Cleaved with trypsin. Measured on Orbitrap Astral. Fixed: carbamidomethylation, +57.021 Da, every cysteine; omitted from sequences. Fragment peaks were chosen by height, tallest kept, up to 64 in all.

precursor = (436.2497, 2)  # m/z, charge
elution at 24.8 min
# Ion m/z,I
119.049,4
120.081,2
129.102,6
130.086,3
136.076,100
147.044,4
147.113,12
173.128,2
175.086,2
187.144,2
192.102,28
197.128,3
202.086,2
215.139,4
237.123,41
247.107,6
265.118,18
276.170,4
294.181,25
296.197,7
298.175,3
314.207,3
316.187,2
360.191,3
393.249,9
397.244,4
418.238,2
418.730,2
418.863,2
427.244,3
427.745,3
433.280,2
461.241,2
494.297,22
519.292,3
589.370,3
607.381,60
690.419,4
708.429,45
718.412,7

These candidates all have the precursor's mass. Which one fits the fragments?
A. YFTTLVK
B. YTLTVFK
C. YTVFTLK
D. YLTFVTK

YTLTVFK (B). Match counts for b and y ions: 2 for A, 7 for B, 4 for C and 4 for D.

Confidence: very high, 99%
Ion assignments:
- 147.113: y1
- 294.181: y2
- 393.249: y3
- 494.297: y4
- 607.381: y5
- 708.429: y6
- 265.118: b2
- 129.102: y1-H2O
- 130.086: y1-NH3
- 276.170: y2-H2O
- 589.370: y5-H2O
- 690.419: y6-H2O
- 247.107: b2-H2O
- 360.191: b3-H2O
- 461.241: b4-H2O
- 237.123: a2
- 427.244: precursor-H2O^2
- 187.144: int TL-CO
- 197.128: int TL-H2O
- 215.139: int TL
- 296.197: int LTV-H2O
- 298.175: int TLT-H2O
- 314.207: int LTV
- 316.187: int TLT
- 120.081: Imm-F
- 136.076: Imm-Y
- 427.745: precursor-H2O^2 iso1